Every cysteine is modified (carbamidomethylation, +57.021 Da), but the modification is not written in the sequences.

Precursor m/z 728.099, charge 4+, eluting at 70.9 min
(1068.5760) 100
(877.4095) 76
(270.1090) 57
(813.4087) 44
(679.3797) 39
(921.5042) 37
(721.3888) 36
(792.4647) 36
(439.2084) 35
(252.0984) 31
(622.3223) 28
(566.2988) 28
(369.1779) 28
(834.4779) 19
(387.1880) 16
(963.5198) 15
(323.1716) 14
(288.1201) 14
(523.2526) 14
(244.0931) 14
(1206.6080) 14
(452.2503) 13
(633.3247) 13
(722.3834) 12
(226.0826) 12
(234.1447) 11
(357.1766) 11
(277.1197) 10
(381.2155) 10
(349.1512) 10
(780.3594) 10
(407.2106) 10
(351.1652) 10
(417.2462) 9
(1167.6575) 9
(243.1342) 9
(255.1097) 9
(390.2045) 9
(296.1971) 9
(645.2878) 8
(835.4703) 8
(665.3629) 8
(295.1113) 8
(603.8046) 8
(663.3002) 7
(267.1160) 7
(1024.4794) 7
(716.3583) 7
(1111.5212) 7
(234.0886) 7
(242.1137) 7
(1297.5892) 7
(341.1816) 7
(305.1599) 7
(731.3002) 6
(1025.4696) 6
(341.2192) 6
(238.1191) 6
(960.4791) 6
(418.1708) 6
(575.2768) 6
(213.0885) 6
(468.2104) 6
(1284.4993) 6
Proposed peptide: DPNPVVVLENELMYGQSFPM(ox)SEAAQK (prob. 0.99)
Modified residues: oxidation on M20
Molecular formula: C127H197N31O43S2
Monoisotopic mass: 2908.3623 Da
Intensity explained: 43%
Bond coverage: 13 of 25
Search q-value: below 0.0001
Stretches of unproven order: D1-P2, N3-V5, N10-E11, L12-Q16, S21-E22, A23-K26
Fragment matches: [(213.0885, "b_2+"), (270.1090, "int SEA-H2O"), (288.1201, "int SEA"), (296.1971, "int PVV"), (349.1512, "int YGQ"), (357.1766, "int LEN"), (407.2106, "y_8-CH4SO++"), (417.2462, "y_4+"), (439.2084, "y_8++"), (523.2526, "b_5+"), (622.3223, "b_6+"), (633.3247, "y_6+"), (716.3583, "y_7-CH4SO+"), (721.3888, "b_7+"), (780.3594, "y_7+"), (813.4087, "y_8-CH4SO+"), (834.4779, "b_8+"), (877.4095, "y_8+"), (960.4791, "y_9-CH4SO+"), (963.5198, "b_9+"), (1024.4794, "y_9+"), (1111.5212, "y_10+"), (1206.6080, "b_11+")]

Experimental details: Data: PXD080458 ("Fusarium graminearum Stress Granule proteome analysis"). Taxon: Fusarium graminearum. Stress granule-enriched fraction separated by SDS-PAGE; bands excised and trypsin digested; EASY-nLC-1000 with PepMap C18, 90 min gradient; Q Exactive, positive mode, data-dependent top-10 HCD. Conditions of this sample: extract: stress granule-enriched fraction. Proteolytic enzyme: trypsin. Recorded on Q Exactive.